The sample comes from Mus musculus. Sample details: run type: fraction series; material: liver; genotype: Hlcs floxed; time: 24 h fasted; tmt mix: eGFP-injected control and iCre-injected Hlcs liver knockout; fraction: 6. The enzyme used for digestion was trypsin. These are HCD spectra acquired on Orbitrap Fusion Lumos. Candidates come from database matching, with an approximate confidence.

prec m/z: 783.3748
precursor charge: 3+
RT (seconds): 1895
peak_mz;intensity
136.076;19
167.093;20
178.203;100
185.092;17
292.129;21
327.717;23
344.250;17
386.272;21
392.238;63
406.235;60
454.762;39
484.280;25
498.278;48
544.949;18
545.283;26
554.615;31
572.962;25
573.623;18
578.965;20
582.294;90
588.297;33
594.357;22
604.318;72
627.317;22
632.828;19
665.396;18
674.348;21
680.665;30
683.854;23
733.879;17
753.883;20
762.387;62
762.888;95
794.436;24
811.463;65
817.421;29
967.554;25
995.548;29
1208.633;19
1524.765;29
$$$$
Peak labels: 386.272 b1, 811.463 b6, 406.235 b6++, 454.762 b7++, 995.548 b8, 498.278 b8++, 604.318 b10++, 632.828 b11++, 733.879 b13++, 762.387 b14++, 292.129 y2-H2O, 594.357 b4-NH3, 665.396 b5-NH3, 794.436 b6-NH3, 674.348 b12-H2O++, 967.554 a8, 185.092 int PS, 136.076 imm. Y, 762.888 b14++ isotope
Leading candidate: [TMT6plex]-RPGAAEPSPDGTTGHTYNQY
P(correct): 90%
Modifications: a TMT 6/10/11-plex tag on the N-terminus
Elemental formula: C98[13C]4H151N28[15N]O35
Error: -0.3 ppm
Explained intensity: 51%
Backbone bonds with an ion: 8 of 19
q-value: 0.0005
Protein match: Fibronectin (Fn1, P11276)
Taxon: Mus musculus
Measured neutral mass: 2347.103 Da